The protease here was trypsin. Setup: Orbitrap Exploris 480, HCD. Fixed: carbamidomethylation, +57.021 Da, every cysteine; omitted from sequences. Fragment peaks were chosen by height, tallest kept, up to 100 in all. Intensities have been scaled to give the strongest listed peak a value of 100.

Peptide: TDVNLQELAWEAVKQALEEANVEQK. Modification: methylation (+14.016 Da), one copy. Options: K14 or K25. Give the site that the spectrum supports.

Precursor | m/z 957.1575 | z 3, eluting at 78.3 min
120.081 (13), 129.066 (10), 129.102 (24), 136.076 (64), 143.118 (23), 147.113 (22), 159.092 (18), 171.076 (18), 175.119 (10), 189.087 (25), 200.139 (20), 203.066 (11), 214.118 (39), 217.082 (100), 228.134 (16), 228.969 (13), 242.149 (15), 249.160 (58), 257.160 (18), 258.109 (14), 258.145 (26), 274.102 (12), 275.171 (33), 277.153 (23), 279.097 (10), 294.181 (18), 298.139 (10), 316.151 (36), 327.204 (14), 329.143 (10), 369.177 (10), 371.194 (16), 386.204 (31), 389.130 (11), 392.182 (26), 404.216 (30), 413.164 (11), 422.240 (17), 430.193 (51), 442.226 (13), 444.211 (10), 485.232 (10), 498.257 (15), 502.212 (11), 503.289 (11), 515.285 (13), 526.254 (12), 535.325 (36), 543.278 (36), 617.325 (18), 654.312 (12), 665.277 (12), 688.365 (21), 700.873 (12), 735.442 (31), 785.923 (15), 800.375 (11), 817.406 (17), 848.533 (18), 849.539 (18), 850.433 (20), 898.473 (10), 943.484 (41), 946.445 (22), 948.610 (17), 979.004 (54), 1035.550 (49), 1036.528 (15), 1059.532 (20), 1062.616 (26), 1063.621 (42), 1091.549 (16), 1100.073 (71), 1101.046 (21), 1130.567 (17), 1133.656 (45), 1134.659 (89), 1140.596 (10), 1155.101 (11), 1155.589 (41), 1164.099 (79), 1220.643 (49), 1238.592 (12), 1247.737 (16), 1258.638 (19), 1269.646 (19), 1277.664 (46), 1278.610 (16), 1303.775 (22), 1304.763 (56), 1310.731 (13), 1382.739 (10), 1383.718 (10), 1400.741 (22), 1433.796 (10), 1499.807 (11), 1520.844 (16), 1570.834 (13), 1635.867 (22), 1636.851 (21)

For y(2)+ at 275.171, y(3)+ at 404.216 and y(8)+ at 946.445, K14 gives a match and placement on K25 gives none. K14 bears the modification, and the peptide is TDVNLQELAWEAVK(me)QALEEANVEQK.

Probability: 0.90
Fragment annotation:
147.113	y(1)+ +K
275.171	y(2)+ +Q
404.216	y(3)+ +E
503.289	y(4)+ +V
617.325	y(5)+ +N
688.365	y(6)+ +A
817.406	y(7)+ +E
946.445	y(8)+ +E
1059.532	y(9)+ +L
1130.567	y(10)+ +A
1258.638	y(11)+ +Q
1400.741	y(12)+ +K(me)
700.873	y(12)++
1499.807	y(13)+ +V
1570.834	y(14)+ +A
785.923	y(14)++
943.484	y(16)++ +WE
979.004	y(17)++ +A
1035.550	y(18)++ +L
1100.073	y(19)++ +E
1164.099	y(20)++ +Q
1220.643	y(21)++ +L
1277.664	y(22)++ +N
217.082	b(2)+ +TD
316.151	b(3)+ +V
430.193	b(4)+ +N
543.278	b(5)+ +L
800.375	b(7)+ +QE
1091.549	b(19)++
129.102	y(1)-H2O+
257.160	y(2)-H2O+
258.145	y(2)-NH3+
386.204	y(3)-H2O+
1382.739	y(12)-H2O+
1383.718	y(12)-NH3+
1155.101	y(20)-H2O++
1155.589	y(20)-NH3++
298.139	b(3)-H2O+
413.164	b(4)-NH3+
526.254	b(5)-NH3+
654.312	b(6)-NH3+
189.087	a(2)+
515.285	a(5)+
200.139	internal-NL-CO
214.118	internal-VN
228.134	internal-NL
242.149	internal-LQ
258.109	internal-QE
327.204	internal-VNL
329.143	internal-DVN
371.194	internal-LQE
485.232	internal-NLQE
159.092	immonium W